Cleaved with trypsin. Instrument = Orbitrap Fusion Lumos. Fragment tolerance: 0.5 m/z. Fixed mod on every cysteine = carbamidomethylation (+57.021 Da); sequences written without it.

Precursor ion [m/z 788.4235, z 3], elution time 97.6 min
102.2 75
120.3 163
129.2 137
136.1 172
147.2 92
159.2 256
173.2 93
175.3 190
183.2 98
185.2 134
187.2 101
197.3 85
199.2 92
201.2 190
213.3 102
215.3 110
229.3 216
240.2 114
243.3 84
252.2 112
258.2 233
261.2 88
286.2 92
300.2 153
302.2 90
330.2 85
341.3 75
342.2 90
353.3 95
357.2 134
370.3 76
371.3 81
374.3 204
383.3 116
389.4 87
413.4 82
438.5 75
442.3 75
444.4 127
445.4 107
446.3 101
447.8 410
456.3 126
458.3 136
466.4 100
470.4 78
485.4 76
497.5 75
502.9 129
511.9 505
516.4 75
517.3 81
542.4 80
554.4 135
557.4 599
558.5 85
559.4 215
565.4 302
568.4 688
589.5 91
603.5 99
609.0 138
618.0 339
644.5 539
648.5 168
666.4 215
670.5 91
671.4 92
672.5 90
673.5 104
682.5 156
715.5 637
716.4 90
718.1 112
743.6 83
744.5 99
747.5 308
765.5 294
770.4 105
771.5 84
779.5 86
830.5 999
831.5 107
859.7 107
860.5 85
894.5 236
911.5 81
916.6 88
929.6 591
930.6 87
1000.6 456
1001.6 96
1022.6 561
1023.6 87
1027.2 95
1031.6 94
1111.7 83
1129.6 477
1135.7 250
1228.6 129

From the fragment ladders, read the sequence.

The precursor sits at m/z 788.4235 with charge 3+, so the neutral mass is 2362.249 Da.

Starting from water plus a proton (19.018), the y series reads from the C-terminus:
y1 175.3: +156.3 = R
y3 389.4: +214.1 = maybe D + V, or L/I + T; order not shown
y5 557.4: +168.0 = maybe A + P; order not shown
y6 644.5: +87.1 = S
y7 715.5: +71.0 = A
y8 830.5: +115.0 = D
y9 929.6: +99.1 = V
y10 1000.6: +71.0 = A
y11 1129.6: +129.0 = E
y12 1228.6: +99.0 = V
Last y ion to whole peptide (MH+): 1134.7 = a gap (residues unknown)

b fragments, read from the N-terminus, starting with one proton (1.007):
b2 252.2: +251.2 = maybe H + N; order not shown
b3 353.3: +101.1 = T
b4 466.4: +113.1 = L/I
b6 666.4: +200.0 = maybe A + E, or L/I + S, or T + V; order not shown
b7 765.5: +99.1 = V
b8 894.5: +129.0 = E
b9 1022.6: +128.1 = K/Q
b10 1135.7: +113.1 = L/I

These singly charged ions give only part of the sequence: [gap 251.2]TL[gap 200.0]VE(K/Q)LVEAVDAS[gap 168.0][gap 214.1]R. Any L could be I.

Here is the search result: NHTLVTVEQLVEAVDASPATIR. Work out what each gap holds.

NH accounts for the 251.2 gap (calc. 251.102).
VT accounts for the 200.0 gap (calc. 200.116).
PA accounts for the 168.0 gap (calc. 168.090).
TI accounts for the 214.1 gap (calc. 214.132).
The peptide's calculated mass is 2362.249 Da.

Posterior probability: 99%
Peak assignments: 175.3 (y1+ +R); 389.4 (y3+ +TI); 557.4 (y5+ +PA); 644.5 (y6+ +S); 715.5 (y7+ +A); 830.5 (y8+ +D); 929.6 (y9+ +V); 1000.6 (y10+ +A); 1129.6 (y11+ +E); 1228.6 (y12+ +V); 671.4 (y13++ +L); 252.2 (b2+ +NH); 353.3 (b3+ +T); 466.4 (b4+ +L); 666.4 (b6+ +VT); 765.5 (b7+ +V); 383.3 (b7++); 894.5 (b8+ +E); 447.8 (b8++); 1022.6 (b9+ +Q); 511.9 (b9++); 1135.7 (b10+ +L); 568.4 (b10++); 618.0 (b11++ +V); 682.5 (b12++ +E); 718.1 (b13++ +A); 371.3 (y3-H2O+); 442.3 (y4-H2O+); 747.5 (b7-H2O+); 609.0 (b11-H2O++); 565.4 (b5+ or y11++); 558.5 (y5+ iso1); 716.4 (y7+ iso1); 831.5 (y8+ iso1); 930.6 (y9+ iso1); 1001.6 (y10+ iso1); 1023.6 (b9+ iso1)